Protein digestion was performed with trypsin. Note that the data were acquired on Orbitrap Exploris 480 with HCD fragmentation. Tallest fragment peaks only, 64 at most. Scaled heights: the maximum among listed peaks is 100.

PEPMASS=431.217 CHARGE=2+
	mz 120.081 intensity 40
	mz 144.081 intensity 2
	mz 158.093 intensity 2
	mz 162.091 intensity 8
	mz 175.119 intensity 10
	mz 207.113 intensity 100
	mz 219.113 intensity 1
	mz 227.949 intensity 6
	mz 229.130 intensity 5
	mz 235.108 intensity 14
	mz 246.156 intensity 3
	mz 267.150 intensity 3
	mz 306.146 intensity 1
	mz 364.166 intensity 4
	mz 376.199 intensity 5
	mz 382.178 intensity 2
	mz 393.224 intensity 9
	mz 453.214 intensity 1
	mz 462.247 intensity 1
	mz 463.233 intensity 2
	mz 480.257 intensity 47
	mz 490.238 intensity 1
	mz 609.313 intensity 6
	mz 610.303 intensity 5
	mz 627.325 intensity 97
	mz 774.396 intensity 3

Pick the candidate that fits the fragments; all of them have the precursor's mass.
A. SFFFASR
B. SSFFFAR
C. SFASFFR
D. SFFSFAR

D
Looking at matched b and y ions, we get 6 for A, 4 for B, 5 for C and 8 for D.

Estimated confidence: very high
Matched peaks: 175.119 is y1, 246.156 is y2, 393.224 is y3, 480.257 is y4, 627.325 is y5, 774.396 is y6, 235.108 is b2, 382.178 is b3, 158.093 is y1-NH3, 229.130 is y2-NH3, 376.199 is y3-NH3, 462.247 is y4-H2O, 463.233 is y4-NH3, 609.313 is y5-H2O, 610.303 is y5-NH3, 364.166 is b3-H2O, 207.113 is a2, 219.113 is internal FA, 306.146 is internal SFA, 453.214 is internal FSFA, 120.081 is immonium F